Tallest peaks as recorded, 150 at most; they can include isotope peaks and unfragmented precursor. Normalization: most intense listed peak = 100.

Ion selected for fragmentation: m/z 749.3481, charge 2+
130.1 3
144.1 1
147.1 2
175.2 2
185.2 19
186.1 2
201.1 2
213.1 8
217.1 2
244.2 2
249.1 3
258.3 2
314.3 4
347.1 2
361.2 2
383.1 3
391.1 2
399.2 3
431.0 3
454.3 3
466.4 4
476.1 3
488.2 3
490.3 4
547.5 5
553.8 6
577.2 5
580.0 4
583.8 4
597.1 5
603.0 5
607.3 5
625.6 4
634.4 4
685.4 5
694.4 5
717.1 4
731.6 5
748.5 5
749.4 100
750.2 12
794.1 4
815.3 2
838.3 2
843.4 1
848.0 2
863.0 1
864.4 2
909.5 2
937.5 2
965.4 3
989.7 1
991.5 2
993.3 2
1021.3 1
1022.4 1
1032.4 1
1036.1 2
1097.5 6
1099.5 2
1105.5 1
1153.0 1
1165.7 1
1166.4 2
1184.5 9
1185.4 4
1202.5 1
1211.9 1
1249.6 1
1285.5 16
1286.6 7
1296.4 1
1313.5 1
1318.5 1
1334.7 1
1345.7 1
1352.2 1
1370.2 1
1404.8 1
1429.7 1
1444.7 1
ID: VITSC(+57.02)NEFAEAEK
Estimated probability: 99%
Protein: IQ motif-containing GTPase-activating protein 2 (iqgap2, A2CE93); Position in protein: 383-395; Species: Danio rerio; Residues whose order the peaks leave open: V1-I2, N6-E7, A11-E12
Annotated peaks: 185.2: a2; 1285.5: y11; 1184.5: y10; 213.1: b2; 1286.6: y11 M+1; 1097.5: y9; 694.4: y6; 547.5: y5; 314.3: b3; 1185.4: y10 M+1; 476.1: y4; 130.1: y1-NH3; 383.1: b4-H2O; 937.5: y8; 347.1: y3; 1166.4: y10-H2O; 147.1: y1; 1334.7: b12-NH3

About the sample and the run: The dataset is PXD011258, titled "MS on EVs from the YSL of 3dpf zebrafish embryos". Biological source: Danio rerio. Enzymatic digestion was performed using trypsin. The measurements used LTQ Orbitrap as the mass spectrometer and HCD for fragmentation. The fragment scans are low resolution (about ±0.5 m/z).